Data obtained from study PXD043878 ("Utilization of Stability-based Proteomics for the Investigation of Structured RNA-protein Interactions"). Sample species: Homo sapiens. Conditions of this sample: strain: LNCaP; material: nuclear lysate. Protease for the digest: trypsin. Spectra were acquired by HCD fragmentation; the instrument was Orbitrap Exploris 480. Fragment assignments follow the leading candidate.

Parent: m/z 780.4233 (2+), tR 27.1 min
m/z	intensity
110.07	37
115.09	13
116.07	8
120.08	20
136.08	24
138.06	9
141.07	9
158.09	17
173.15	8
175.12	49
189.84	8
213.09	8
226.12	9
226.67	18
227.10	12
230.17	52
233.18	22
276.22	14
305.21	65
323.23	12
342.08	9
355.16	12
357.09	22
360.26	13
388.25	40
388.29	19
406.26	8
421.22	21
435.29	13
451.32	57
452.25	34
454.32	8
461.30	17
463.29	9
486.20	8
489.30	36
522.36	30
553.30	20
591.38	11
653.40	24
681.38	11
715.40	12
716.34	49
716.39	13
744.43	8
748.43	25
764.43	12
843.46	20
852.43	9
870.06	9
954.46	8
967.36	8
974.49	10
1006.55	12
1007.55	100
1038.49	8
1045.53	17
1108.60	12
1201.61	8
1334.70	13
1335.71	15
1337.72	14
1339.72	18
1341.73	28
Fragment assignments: 451.32 y1 | 522.36 y2 | 653.40 y3 | 1007.55 y6 | 1108.60 y7 | 452.25 b1 | 553.30 b2 | 1038.49 b6 | 764.43 y4-NH3 | 489.30 b2-CH4SO | 715.40 b4-CH4SO | 843.46 b5-CH4SO | 974.49 b6-CH4SO | 1045.53 b7-CH4SO | 748.43 p-CH4SO^2 | 355.16 internal PEQ | 486.20 internal PEQM | 305.21 intact tag
Putative IDs: {"[+304.2071]-M[+15.9949]TPEQMAK[+304.2071]": "confident, 99%"}
Chemical formula: C54[13C]14H116N12[15N]4O20S2
Precursor error: -1.5 ppm
Intensity explained: 40%
Cleavages seen: 5 of 7
Protein: Unconventional myosin-VI (MYO6, Q9UM54)
Residues: 1053-1060
Taxon: Homo sapiens
Order not shown by the fragments: P3-Q5